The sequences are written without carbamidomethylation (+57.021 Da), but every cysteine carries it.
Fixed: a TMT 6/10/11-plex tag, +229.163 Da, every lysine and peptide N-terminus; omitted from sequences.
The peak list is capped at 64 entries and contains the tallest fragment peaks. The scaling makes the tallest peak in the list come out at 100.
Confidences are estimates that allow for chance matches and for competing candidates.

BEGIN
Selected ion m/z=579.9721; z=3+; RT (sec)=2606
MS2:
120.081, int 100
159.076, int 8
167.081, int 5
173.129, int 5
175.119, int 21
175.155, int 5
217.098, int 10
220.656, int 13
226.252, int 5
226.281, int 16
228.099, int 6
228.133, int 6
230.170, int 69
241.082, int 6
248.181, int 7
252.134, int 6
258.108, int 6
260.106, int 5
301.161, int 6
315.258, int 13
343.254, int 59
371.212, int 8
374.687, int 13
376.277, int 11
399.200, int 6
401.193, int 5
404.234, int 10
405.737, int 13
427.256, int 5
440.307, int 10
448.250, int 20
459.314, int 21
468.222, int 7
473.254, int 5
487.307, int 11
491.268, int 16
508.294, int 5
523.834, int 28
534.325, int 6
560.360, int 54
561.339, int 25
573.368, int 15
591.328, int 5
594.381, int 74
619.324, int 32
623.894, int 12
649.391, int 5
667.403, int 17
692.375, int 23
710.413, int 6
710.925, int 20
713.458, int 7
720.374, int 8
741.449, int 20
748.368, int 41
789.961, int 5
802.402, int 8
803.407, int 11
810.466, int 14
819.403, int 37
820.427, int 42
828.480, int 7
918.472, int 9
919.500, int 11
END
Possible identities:
1) SSSQEAVQMLSSVR (0.99)
Molecular formula: C68[13C]4H125N20[15N]O26S | Calculated mass: 1736.8930 Da | Mass error: +0.9 ppm | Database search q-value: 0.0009 | Species: Homo sapiens | Order not fixed by the main ion series: S1-S2, S11-V13
Peak annotations: whole tag = 230.170, y7 = 820.427, b5 = 748.368, b6 = 819.403, b4 = 619.324, y5 = 561.339, y6 = 692.375, y1 = 175.119, y4 = 448.250, b3 = 491.268, y7-NH3 = 803.407, y8 = 919.500, b2 = 404.234, b7 = 918.472, a5 = 720.374, a4 = 591.328, b3-H2O = 473.254

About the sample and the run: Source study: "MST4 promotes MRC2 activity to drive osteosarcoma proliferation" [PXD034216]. This sample is of Homo sapiens origin. Recorded for this sample: strain: SaOS-2; material: osteosarcoma cells; tmt mix: MST4 overexpression and empty vector control, three replicates each. Protein cleavage by trypsin. The mass spectrometer used was Orbitrap Fusion, with HCD as the fragmentation method.